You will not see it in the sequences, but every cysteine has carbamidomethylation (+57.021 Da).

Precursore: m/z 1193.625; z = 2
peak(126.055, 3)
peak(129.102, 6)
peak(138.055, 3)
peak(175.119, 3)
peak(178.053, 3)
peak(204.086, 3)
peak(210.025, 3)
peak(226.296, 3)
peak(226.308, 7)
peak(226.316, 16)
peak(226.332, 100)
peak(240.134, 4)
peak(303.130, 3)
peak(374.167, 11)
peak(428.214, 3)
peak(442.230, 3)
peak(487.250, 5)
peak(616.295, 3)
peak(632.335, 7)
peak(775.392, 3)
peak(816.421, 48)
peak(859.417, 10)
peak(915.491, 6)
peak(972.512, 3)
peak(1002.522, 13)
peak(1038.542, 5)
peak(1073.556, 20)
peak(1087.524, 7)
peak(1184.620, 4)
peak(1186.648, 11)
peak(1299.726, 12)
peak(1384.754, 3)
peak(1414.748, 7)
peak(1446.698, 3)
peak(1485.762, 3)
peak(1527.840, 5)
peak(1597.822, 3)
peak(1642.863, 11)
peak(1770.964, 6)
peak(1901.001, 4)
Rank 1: TSNALEKDLDLLASVPSPSSVSR
P(correct): 99%
Not ruled out: nothing close
Modified residues: none
Bond coverage: 15 of 22
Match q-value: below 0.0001
From protein: Small ArfGAP2 (Smap2, A0A8J8XM71)
Taxon: Rattus norvegicus
Residues whose order the peaks leave open: T1-N3, P16-S17, P18-S22
Annotation:
peak(126.055, 3) (none)
peak(129.102, 6) (none)
peak(138.055, 3) (none)
peak(175.119, 3) (y1)
peak(178.053, 3) (none)
peak(204.086, 3) (none)
peak(210.025, 3) (none)
peak(226.296, 3) (none)
peak(226.308, 7) (none)
peak(226.316, 16) (none)
peak(226.332, 100) (none)
peak(240.134, 4) (none)
peak(303.130, 3) (b3)
peak(374.167, 11) (b4)
peak(428.214, 3) (int NALE)
peak(442.230, 3) (none)
peak(487.250, 5) (b5)
peak(616.295, 3) (b6)
peak(632.335, 7) (y6)
peak(775.392, 3) (none)
peak(816.421, 48) (y8)
peak(859.417, 10) (b8)
peak(915.491, 6) (y9)
peak(972.512, 3) (b9)
peak(1002.522, 13) (y10)
peak(1038.542, 5) (none)
peak(1073.556, 20) (y11)
peak(1087.524, 7) (b10)
peak(1184.620, 4) (p-H2O++)
peak(1186.648, 11) (y12)
peak(1299.726, 12) (y13)
peak(1384.754, 3) (none)
peak(1414.748, 7) (y14)
peak(1446.698, 3) (none)
peak(1485.762, 3) (none)
peak(1527.840, 5) (y15)
peak(1597.822, 3) (none)
peak(1642.863, 11) (y16)
peak(1770.964, 6) (y17)
peak(1901.001, 4) (none)

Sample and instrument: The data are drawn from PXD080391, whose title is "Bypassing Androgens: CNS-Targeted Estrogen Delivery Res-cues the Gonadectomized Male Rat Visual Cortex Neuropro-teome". Sampled organism(s): Rattus norvegicus. Enzyme used for proteolysis: trypsin. Note that the instrument was Orbitrap Exploris 480.